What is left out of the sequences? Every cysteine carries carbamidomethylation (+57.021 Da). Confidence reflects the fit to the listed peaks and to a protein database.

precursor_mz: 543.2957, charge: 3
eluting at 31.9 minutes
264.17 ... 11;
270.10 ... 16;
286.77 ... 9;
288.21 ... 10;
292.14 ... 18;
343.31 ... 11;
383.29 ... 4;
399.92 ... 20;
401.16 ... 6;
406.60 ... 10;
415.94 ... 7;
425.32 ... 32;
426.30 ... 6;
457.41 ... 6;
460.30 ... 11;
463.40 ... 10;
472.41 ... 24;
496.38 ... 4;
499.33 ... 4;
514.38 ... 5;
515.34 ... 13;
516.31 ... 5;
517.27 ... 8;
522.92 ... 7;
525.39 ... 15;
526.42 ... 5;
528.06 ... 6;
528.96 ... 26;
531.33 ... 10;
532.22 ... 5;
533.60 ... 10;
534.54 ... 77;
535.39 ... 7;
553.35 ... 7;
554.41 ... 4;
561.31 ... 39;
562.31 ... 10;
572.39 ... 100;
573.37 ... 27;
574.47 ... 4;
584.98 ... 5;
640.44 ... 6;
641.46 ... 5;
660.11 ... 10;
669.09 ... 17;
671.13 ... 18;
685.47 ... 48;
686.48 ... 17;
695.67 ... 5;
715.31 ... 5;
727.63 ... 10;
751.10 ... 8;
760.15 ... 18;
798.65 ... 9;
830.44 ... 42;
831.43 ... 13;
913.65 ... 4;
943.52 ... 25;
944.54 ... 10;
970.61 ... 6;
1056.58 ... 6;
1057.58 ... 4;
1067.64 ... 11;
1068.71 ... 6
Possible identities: {"HT(-h2o)APATPGDLLFHIR": "moderate", "HTAPAT(-h2o)PGDLLFHIR": "very weak"}
Protein: Dye-decolorizing peroxidase (dyp, I6Y4U9) | Position in protein: 91-105 | Organism: Mycobacterium tuberculosis | Observed mass: 1626.865 Da
Explained peaks, taking the likeliest candidate:
264.17 ... 11 a3;
270.10 ... 16 n/a;
286.77 ... 9 y4^2+;
288.21 ... 10 y2;
292.14 ... 18 b3;
343.31 ... 11 y5^2+;
383.29 ... 4 n/a;
399.92 ... 20 y6^2+;
401.16 ... 6 n/a;
406.60 ... 10 n/a;
415.94 ... 7 b9^2+;
425.32 ... 32 y3;
426.30 ... 6 y3 iso1;
457.41 ... 6 y7^2+;
460.30 ... 11 b5;
463.40 ... 10 b10-H2O^2+;
472.41 ... 24 b10^2+;
496.38 ... 4 n/a;
499.33 ... 4 n/a;
514.38 ... 5 n/a;
515.34 ... 13 n/a;
516.31 ... 5 n/a;
517.27 ... 8 n/a;
522.92 ... 7 n/a;
525.39 ... 15 y9-H2O^2+;
526.42 ... 5 n/a;
528.06 ... 6 n/a;
528.96 ... 26 b11^2+;
531.33 ... 10 n/a;
532.22 ... 5 n/a;
533.60 ... 10 n/a;
534.54 ... 77 y9^2+;
535.39 ... 7 n/a;
553.35 ... 7 n/a;
554.41 ... 4 n/a;
561.31 ... 39 b6;
562.31 ... 10 b6 iso1;
572.39 ... 100 y4;
573.37 ... 27 y4 iso1;
574.47 ... 4 n/a;
584.98 ... 5 y10^2+;
640.44 ... 6 b7-H2O;
641.46 ... 5 n/a;
660.11 ... 10 y12-H2O^2+;
669.09 ... 17 y12^2+;
671.13 ... 18 b13^2+;
685.47 ... 48 y5;
686.48 ... 17 y5 iso1;
695.67 ... 5 n/a;
715.31 ... 5 b8;
727.63 ... 10 b14^2+;
751.10 ... 8 n/a;
760.15 ... 18 n/a;
798.65 ... 9 y6;
830.44 ... 42 b9;
831.43 ... 13 b9 iso1;
913.65 ... 4 y7;
943.52 ... 25 b10;
944.54 ... 10 b10 iso1;
970.61 ... 6 y8;
1056.58 ... 6 b11;
1057.58 ... 4 b11 iso1;
1067.64 ... 11 y9;
1068.71 ... 6 y9 iso1

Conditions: The sample was sourced from Mycobacterium tuberculosis variant bovis BCG. The peptides come from proteins digested with trypsin. The data come from LTQ Orbitrap Velos Pro. Expect fragment mass errors of up to 0.5 m/z.